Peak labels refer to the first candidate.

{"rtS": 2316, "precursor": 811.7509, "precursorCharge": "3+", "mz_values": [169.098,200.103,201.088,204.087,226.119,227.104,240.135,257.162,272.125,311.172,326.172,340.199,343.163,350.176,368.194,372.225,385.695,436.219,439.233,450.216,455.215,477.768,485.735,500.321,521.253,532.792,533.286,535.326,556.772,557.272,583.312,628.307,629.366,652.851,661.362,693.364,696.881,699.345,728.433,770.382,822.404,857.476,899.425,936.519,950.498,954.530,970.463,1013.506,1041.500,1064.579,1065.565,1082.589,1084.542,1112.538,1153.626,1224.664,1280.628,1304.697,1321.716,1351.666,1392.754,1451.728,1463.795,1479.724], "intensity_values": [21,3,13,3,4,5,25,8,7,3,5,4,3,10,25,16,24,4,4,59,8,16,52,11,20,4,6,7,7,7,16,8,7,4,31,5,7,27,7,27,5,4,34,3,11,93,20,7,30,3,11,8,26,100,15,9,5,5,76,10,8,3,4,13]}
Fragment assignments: 372.225 -> y3, 500.321 -> y4, 629.366 -> y5, 728.433 -> y6, 857.476 -> y7, 954.530 -> y8, 477.768 -> y8^2, 1082.589 -> y9, 1153.626 -> y10, 1224.664 -> y11, 1321.716 -> y12, 661.362 -> y12^2, 1392.754 -> y13, 696.881 -> y13^2, 1463.795 -> y14, 557.272 -> b5, 628.307 -> b6, 699.345 -> b7, 350.176 -> b7^2, 770.382 -> b8, 385.695 -> b8^2, 899.425 -> b9, 450.216 -> b9^2, 970.463 -> b10, 485.735 -> b10^2, 1041.500 -> b11, 521.253 -> b11^2, 1112.538 -> b12, 556.772 -> b12^2, 1280.628 -> b14, 1351.666 -> b15, 1479.724 -> b16, 257.162 -> y2-H2O, 936.519 -> y8-H2O, 1064.579 -> y9-H2O, 1065.565 -> y9-NH3, 532.792 -> y9-H2O^2, 533.286 -> y9-NH3^2, 1304.697 -> y12-NH3, 652.851 -> y12-NH3^2, 1013.506 -> a11, 1084.542 -> a12, 1451.728 -> a16, 169.098 -> internal AP, 200.103 -> internal AQ, 201.088 -> internal AE, 226.119 -> internal QP, 227.104 -> internal PE, 240.135 -> internal AAP, 272.125 -> internal AEA, 311.172 -> internal AAAP, 326.172 -> internal PEV, 343.163 -> internal AEAA, 368.194 -> internal PAAQ, 455.215 -> internal PEVE, 583.312 -> internal PEVEK
Best hit: RAEAEAAAEAAAPAAQPEVEKPQK
Reliability: 0.99
Modifications: none
Chemical formula: C103H169N31O37
Monoisotopic mass: 2432.2296 Da
Explained intensity: 96%
Observed mass: 2432.231 Da
Residues whose order the peaks leave open: R1-E5, P22-K24

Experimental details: Peptides were generated by digestion with trypsin. Acquisition: HCD on Orbitrap Fusion.